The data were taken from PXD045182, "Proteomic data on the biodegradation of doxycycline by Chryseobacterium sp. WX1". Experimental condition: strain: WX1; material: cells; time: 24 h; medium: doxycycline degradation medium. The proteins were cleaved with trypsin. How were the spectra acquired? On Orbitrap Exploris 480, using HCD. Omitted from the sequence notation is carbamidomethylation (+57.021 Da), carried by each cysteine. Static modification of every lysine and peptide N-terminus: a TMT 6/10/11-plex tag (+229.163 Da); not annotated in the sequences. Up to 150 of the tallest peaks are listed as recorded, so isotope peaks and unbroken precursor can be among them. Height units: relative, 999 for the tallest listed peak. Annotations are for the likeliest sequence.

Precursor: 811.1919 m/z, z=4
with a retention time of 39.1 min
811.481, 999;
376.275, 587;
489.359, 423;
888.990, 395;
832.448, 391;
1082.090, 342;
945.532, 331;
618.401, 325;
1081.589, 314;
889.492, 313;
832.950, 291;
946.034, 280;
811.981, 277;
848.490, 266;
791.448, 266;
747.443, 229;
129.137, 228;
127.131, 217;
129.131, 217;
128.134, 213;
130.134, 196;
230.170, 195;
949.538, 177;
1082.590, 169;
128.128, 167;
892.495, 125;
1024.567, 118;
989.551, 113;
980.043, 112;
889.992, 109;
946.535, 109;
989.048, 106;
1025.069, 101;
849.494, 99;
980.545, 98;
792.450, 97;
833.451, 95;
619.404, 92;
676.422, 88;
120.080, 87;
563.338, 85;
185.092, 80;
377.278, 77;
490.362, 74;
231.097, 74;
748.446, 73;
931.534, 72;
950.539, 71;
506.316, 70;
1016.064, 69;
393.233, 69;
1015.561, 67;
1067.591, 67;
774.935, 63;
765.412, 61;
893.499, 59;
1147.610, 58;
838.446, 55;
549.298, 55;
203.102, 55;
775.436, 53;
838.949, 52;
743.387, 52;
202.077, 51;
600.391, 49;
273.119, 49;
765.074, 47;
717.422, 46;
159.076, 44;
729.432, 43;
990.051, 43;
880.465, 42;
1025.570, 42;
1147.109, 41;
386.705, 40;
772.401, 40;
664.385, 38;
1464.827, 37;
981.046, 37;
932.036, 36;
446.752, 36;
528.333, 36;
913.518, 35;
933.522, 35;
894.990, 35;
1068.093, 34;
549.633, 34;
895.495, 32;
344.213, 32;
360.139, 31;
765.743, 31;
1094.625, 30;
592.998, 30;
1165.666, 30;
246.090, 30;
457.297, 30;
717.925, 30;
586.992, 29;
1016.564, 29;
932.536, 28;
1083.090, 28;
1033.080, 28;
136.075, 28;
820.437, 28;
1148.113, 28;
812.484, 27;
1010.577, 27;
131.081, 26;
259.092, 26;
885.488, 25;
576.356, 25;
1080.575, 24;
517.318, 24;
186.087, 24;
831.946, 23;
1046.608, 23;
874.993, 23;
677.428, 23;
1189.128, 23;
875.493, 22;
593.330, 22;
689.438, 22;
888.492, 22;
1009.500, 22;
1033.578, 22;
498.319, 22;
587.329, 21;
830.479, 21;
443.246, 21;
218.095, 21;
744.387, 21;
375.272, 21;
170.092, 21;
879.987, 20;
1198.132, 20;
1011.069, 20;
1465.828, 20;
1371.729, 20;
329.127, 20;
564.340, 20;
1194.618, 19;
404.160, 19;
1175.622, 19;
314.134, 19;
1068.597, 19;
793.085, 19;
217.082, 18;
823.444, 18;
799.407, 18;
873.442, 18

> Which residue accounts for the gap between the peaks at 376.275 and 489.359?
The gap is 113.084, which matches leucine or isoleucine (L/I), residue mass 113.084.

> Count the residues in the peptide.
A total of 23 residues.

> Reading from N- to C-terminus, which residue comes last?
The residue is lysine (K).

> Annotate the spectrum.
127.131 reporter ion, 128.128 reporter ion, 128.134 reporter ion, 129.131 reporter ion, 129.137 reporter ion, 130.134 reporter ion, 131.081 int(SA-CO), 136.075 Y immonium, 159.076 int(SA), 185.092 int(PS), 186.087 int(AN), 203.102 int(TT), 217.082 int(DT), 218.095 int(NM-CO), 230.170 cleaved tag, 231.097 int(TE), 246.090 int(NM), 259.092 int(EE), 273.119 int(SAN), 314.134 int(DTP), 360.139 int(TEE), 376.275 y1, 377.278 y1 iso1, 393.233 b1, 404.160 int(SANM), 489.359 y2, 490.362 y2 iso1, 506.316 b2, 563.338 b3, 564.340 b3 iso1, 600.391 y3-H2O, 618.401 y3, 619.404 y3 iso1, 676.422 b4, 677.428 b4 iso1, 717.422 b9++, 717.925 b9++ iso1, 729.432 y4-H2O, 747.443 y4, 748.446 y4 iso1, 772.401 int(PSKDD), 774.935 b10++, 775.436 b10++ iso1, 791.448 b5, 792.450 b5 iso1, 823.444 b11-H2O++, 830.479 y5-H2O, 832.448 b11++, 832.950 b11++ iso1, 833.451 b11++ iso2, 838.446 y13-H2O++, 838.949 y13-H2O++ iso1, 848.490 y5, 849.494 y5 iso1, 879.987 b12-H2O++, 885.488 int(PSKDDL), 888.990 b12++, 889.492 b12++ iso1, 889.992 b12++ iso2, 892.495 b6, 893.499 b6 iso1, 931.534 y6-H2O, 932.536 y6-H2O iso1, 945.532 b13++, 946.034 b13++ iso1, 946.535 b13++ iso2, 949.538 y6, 950.539 y6 iso1, 980.043 b14-H2O++, 980.545 b14-H2O++ iso1, 981.046 b14-H2O++ iso2, 989.048 b14++, 989.551 b14++ iso1, 990.051 b14++ iso2, 1015.561 b15-H2O++, 1016.064 b15-H2O++ iso1, 1016.564 b15-H2O++ iso2, 1024.567 b15++, 1025.069 b15++ iso1, 1025.570 b15++ iso2, 1080.575 y7, 1081.589 b16++, 1082.090 b16++ iso1, 1082.590 b16++ iso2, 1083.090 b16++ iso3, 1147.109 b17++, 1147.610 b17++ iso1, 1148.113 b17++ iso2, 1175.622 y17++, 1194.618 y8

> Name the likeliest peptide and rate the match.
YLGIDTPSKDDLISANMTTEELK (almost certain)

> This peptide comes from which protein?
Amidophosphoribosyltransferase (purF, A0A411DMR0, Chryseobacterium indologenes), residues 431 to 453.

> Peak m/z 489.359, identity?
You are looking at y2 at m/z 489.359, which corresponds to the last 2 residues (LK), charge 1+.

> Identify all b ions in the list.
b1, b2, b3, b4, b5, b6, b9, b10, b11, b12, b13, b14, b15, b16 and b17.

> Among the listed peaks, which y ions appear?
y1, y2, y3, y4, y5, y6, y7, y8 and y17.